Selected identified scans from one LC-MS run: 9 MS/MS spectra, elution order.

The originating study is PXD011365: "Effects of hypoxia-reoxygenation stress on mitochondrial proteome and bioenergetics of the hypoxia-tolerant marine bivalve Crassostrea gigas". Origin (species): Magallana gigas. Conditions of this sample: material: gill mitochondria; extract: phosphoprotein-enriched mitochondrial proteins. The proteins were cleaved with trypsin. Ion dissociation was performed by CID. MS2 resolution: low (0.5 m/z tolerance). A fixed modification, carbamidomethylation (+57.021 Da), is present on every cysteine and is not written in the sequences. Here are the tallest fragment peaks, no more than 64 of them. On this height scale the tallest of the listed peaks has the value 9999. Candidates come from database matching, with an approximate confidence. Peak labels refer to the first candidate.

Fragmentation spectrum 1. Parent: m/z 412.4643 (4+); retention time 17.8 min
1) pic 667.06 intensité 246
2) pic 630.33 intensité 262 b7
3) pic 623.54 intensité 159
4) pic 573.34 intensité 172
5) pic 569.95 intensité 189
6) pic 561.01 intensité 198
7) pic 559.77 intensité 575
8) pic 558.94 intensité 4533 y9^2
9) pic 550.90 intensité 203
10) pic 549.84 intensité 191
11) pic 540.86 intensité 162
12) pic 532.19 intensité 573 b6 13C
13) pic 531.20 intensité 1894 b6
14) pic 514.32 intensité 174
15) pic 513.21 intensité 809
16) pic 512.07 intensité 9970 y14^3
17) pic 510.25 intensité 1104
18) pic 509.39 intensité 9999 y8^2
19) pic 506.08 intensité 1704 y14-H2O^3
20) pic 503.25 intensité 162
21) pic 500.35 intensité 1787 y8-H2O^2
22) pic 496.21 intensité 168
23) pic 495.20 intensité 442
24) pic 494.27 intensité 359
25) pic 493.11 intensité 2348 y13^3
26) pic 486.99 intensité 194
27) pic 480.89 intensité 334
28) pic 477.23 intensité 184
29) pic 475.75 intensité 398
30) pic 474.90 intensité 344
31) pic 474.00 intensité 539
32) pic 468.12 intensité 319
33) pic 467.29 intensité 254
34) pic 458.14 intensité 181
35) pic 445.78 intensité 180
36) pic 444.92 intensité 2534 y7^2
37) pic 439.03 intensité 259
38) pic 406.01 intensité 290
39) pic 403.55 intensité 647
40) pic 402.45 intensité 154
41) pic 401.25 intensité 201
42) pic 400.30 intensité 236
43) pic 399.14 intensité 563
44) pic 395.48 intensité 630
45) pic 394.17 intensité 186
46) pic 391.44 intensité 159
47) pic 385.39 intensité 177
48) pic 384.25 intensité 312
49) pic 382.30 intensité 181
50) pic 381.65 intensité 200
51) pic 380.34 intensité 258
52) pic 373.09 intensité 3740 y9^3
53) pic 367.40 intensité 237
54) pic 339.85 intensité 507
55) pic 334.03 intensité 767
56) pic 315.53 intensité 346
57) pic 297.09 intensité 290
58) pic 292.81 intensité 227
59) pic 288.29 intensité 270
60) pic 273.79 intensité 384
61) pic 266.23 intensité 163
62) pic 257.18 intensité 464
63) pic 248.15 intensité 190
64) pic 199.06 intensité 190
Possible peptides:
1. IGGSSEVEVNEKKDR (99%)
Mods: none
Calculated monoisotopic mass: 1645.8271 Da
Error: +0.6 ppm
Intensity explained: 70%
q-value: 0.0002

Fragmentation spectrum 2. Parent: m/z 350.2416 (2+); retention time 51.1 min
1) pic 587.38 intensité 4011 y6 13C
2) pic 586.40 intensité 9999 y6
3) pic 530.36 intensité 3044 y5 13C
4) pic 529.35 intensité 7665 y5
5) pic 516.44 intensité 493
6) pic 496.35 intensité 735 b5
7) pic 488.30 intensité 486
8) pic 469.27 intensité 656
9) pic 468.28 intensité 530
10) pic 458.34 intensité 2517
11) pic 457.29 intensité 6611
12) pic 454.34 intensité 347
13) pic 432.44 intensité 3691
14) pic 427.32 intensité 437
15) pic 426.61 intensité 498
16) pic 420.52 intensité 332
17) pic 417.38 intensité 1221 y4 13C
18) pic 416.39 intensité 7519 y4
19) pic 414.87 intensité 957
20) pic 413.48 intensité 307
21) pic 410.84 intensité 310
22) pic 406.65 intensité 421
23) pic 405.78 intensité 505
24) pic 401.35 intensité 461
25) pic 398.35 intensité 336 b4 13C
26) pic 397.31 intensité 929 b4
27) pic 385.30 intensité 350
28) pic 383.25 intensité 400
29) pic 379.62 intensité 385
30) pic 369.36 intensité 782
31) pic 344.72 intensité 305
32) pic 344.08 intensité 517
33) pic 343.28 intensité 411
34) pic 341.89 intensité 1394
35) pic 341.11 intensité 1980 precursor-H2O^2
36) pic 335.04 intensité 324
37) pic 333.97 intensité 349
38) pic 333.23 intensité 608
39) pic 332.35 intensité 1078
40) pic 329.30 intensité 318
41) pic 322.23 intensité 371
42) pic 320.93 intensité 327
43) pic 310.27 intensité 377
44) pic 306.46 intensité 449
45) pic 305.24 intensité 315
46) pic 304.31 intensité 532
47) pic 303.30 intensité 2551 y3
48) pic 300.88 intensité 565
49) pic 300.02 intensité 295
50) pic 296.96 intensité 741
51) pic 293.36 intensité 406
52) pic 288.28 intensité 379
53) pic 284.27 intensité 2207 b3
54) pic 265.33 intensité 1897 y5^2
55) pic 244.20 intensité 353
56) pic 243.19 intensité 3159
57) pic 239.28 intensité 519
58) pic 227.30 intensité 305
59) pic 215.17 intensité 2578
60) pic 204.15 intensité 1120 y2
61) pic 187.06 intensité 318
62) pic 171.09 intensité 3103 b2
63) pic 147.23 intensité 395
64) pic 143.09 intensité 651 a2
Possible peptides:
1. LGIIVGK (99%)
Mods: none
Calculated monoisotopic mass: 698.4691 Da
Error: -0.6 ppm
Intensity explained: 56%
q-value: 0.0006

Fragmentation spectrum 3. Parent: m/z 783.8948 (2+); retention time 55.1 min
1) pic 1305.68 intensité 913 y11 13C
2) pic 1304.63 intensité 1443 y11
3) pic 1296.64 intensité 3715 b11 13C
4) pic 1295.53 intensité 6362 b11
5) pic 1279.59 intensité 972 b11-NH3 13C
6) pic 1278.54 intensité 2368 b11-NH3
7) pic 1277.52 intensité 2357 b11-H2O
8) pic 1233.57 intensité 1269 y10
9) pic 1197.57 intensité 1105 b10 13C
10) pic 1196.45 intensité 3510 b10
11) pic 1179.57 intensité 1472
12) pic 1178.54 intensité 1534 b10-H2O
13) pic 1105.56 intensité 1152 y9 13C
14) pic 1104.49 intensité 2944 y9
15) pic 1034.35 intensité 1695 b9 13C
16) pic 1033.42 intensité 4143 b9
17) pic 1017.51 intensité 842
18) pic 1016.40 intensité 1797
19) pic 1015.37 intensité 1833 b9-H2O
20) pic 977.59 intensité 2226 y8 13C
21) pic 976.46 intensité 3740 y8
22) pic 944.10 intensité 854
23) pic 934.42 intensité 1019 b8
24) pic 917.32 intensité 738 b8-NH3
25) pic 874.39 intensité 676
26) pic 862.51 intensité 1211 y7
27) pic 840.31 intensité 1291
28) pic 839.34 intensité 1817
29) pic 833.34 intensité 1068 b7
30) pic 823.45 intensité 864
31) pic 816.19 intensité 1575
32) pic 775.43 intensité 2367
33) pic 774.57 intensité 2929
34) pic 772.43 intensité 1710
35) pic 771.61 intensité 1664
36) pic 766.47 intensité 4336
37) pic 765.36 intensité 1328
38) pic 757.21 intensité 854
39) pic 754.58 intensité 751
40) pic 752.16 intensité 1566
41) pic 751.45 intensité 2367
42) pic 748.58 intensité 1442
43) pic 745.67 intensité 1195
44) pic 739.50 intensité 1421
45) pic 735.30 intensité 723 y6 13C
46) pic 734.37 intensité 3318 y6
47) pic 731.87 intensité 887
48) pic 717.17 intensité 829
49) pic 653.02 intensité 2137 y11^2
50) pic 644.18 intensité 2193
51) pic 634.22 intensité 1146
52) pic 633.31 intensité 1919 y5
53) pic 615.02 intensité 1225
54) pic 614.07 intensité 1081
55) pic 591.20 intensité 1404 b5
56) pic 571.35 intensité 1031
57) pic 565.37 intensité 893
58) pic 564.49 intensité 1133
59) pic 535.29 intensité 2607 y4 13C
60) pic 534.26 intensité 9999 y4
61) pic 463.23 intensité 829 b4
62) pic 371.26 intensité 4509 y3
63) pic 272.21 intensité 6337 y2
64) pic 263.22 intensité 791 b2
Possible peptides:
1. YVAEQNQTVYVPR (90%)
Mods: none
Calculated monoisotopic mass: 1565.7838 Da
Error: -5.6 ppm
Intensity explained: 64%
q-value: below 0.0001

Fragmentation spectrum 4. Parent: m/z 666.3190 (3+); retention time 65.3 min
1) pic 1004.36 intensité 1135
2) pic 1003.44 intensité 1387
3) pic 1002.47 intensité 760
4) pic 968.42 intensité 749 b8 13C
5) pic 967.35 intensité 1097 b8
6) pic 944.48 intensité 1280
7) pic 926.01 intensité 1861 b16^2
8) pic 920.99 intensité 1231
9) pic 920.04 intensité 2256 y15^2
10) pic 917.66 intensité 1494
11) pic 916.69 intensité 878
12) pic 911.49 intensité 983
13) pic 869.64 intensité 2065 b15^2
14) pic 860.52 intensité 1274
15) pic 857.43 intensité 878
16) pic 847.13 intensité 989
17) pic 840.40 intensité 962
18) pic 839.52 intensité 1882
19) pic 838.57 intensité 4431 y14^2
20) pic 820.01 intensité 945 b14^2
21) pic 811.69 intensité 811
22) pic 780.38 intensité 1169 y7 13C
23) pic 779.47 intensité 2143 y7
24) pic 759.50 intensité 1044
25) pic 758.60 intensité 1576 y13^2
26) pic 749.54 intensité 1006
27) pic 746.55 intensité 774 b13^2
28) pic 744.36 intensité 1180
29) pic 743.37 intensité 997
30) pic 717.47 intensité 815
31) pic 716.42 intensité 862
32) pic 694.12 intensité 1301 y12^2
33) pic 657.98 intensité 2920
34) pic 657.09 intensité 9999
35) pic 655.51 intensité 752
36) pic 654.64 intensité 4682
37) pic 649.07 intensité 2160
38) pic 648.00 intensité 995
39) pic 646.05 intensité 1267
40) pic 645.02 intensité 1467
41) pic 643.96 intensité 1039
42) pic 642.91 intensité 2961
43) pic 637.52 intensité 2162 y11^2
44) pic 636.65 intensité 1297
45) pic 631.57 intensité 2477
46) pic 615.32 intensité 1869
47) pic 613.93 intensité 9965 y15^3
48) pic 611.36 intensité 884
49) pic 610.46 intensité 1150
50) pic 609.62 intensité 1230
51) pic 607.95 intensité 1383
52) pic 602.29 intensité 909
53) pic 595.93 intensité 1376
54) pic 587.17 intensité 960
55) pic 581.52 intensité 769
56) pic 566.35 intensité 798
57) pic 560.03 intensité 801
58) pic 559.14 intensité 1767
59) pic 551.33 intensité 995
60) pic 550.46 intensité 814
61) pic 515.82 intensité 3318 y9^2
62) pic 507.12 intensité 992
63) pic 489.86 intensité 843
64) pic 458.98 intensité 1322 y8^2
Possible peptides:
1. ASYCELKDNHDGTFVLK (99%)
Mods: only the fixed ones
Calculated monoisotopic mass: 1995.9360 Da
Error: -0.4 ppm
Intensity explained: 34%
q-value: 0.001

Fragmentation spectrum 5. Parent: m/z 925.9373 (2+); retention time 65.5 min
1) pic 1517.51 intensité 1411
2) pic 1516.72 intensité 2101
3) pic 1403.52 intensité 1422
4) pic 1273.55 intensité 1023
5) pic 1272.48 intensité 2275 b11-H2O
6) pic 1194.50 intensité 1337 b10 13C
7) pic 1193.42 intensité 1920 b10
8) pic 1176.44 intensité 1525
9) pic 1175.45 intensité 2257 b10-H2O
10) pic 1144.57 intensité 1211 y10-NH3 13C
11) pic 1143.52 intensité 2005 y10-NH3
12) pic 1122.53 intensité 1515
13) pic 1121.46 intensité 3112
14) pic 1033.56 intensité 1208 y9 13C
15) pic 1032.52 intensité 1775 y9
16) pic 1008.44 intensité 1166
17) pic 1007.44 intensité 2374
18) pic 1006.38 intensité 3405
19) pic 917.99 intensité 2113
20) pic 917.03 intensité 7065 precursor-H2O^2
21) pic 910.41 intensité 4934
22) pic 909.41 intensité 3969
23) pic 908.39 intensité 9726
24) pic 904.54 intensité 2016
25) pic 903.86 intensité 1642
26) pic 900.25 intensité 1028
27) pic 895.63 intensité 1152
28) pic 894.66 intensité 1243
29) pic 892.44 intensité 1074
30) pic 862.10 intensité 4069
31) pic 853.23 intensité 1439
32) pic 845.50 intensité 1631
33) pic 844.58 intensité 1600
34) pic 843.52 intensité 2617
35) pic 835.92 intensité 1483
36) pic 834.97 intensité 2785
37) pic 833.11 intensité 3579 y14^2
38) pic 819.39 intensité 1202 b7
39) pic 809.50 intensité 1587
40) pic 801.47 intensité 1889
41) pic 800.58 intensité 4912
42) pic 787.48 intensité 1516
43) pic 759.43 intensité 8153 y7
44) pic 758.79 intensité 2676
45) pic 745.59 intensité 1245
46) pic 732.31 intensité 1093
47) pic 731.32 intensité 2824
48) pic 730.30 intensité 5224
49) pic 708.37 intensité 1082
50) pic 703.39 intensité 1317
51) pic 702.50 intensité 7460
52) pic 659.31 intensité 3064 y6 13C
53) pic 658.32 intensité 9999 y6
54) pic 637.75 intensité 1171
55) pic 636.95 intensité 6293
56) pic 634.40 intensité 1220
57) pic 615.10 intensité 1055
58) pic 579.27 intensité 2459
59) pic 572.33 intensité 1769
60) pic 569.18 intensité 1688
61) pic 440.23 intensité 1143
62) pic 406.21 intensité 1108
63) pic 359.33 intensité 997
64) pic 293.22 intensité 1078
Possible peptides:
1. SVCQDTQCLTPATELK (90%)
Mods: only the fixed ones
Calculated monoisotopic mass: 1849.8550 Da
Error: +2.7 ppm
Intensity explained: 29%
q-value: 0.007

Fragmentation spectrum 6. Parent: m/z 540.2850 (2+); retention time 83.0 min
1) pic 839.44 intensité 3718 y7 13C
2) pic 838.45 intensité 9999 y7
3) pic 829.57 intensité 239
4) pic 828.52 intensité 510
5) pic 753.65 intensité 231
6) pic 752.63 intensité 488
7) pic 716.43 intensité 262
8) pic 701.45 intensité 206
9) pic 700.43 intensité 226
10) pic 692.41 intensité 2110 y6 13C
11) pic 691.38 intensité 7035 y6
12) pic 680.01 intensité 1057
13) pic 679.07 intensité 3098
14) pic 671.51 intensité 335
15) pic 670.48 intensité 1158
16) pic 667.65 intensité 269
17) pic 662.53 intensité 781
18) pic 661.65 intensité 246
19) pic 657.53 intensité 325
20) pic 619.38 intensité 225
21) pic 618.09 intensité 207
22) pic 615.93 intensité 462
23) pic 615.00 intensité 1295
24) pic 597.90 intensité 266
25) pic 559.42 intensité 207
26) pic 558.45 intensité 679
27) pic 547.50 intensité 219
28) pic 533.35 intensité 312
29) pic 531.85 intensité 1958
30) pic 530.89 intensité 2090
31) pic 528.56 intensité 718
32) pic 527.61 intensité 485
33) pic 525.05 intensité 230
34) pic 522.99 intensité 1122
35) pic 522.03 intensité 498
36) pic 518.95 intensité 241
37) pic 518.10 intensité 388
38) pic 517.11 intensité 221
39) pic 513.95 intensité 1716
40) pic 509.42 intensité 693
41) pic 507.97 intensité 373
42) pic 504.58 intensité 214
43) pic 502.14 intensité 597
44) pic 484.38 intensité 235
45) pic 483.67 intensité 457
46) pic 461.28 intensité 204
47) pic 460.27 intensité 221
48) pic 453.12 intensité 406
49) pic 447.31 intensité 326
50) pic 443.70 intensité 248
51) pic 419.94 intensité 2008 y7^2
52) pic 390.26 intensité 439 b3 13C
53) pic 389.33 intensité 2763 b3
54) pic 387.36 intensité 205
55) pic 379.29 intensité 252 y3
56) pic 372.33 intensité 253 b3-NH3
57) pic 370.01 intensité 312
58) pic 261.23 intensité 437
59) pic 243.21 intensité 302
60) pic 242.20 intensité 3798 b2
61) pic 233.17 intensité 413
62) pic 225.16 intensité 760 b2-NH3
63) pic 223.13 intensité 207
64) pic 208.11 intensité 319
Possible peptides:
1. LQFPNTFGR (95%)
Mods: none
Calculated monoisotopic mass: 1078.5560 Da
Error: -0.5 ppm
Intensity explained: 53%
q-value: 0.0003

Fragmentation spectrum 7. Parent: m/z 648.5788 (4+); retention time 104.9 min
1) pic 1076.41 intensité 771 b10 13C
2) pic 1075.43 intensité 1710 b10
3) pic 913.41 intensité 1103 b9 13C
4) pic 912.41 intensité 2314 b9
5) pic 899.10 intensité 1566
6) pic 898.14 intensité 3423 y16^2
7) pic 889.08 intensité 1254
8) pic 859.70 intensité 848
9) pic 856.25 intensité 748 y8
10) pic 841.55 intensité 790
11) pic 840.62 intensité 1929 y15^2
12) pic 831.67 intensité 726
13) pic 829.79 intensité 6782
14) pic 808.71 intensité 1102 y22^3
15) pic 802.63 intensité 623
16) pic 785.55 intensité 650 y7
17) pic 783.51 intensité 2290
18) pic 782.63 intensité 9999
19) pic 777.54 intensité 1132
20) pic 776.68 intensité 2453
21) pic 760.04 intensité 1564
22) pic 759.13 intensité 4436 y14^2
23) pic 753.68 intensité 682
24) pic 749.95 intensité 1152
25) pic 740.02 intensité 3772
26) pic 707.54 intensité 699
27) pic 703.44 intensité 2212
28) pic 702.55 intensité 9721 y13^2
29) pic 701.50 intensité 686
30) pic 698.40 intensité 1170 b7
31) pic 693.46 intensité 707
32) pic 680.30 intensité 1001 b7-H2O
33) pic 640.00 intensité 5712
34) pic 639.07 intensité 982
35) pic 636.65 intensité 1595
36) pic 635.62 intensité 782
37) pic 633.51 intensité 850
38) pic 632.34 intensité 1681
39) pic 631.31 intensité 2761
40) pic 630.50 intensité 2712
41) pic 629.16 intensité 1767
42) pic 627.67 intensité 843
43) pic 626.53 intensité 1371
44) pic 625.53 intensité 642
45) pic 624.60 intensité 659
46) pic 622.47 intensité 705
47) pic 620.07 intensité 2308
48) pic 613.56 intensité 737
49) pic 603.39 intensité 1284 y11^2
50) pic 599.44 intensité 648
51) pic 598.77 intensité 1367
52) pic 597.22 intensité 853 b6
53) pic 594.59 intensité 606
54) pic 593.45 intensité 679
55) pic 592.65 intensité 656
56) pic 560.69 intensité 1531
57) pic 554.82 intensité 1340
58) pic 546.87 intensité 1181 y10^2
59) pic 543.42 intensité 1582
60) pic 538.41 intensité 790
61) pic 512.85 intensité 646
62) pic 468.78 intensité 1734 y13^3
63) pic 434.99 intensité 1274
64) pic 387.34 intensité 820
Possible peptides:
1. APVDDVTVDYLTPLHVAAHCGNVK (99%)
Mods: only the fixed ones
Calculated monoisotopic mass: 2590.2850 Da
Error: +0.4 ppm
Intensity explained: 31%
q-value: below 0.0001

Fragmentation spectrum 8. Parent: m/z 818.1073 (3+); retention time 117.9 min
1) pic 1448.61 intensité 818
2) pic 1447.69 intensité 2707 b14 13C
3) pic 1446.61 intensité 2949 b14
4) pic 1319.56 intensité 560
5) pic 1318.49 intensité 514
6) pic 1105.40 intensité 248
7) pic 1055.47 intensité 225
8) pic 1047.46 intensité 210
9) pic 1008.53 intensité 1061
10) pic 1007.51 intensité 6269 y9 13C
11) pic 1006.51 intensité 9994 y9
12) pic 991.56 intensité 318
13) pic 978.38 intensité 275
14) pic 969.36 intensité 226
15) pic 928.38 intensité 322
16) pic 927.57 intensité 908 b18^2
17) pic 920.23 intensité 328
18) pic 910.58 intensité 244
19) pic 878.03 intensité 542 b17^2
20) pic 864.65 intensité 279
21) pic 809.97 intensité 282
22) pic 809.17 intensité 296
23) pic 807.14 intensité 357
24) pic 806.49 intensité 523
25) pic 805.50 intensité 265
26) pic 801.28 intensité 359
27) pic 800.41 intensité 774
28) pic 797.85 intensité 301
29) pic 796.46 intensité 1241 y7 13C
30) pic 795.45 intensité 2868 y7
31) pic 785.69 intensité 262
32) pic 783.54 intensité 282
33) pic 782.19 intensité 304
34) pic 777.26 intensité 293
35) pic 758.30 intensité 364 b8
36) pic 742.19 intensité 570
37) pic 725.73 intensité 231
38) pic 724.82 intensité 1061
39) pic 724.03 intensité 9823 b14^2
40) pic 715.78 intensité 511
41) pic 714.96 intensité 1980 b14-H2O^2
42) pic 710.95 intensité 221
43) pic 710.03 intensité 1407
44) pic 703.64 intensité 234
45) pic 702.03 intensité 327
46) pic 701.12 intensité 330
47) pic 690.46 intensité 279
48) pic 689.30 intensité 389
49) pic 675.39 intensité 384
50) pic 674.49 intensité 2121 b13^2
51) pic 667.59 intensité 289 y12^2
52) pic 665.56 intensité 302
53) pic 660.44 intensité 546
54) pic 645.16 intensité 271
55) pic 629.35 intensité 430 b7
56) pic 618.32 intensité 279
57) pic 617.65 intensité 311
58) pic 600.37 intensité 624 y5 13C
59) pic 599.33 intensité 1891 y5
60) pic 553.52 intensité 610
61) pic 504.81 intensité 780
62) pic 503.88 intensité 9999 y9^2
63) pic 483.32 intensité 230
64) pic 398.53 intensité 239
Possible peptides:
1. GGDGTLKEPYTDLVPNPVPITIR (90%)
Mods: none
Calculated monoisotopic mass: 2451.3009 Da
Error: -0.4 ppm
Intensity explained: 74%
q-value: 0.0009

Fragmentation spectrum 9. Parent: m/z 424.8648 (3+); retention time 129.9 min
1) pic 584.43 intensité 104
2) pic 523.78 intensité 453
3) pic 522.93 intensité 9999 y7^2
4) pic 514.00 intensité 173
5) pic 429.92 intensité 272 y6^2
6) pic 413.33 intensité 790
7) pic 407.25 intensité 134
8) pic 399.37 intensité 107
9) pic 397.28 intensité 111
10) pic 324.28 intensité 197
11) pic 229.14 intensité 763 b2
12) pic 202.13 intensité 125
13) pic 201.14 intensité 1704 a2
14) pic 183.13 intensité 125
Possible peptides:
1. DLWHWDSWK (90%)
Mods: none
Calculated monoisotopic mass: 1271.5724 Da
Error: +0.2 ppm
Intensity explained: 85%
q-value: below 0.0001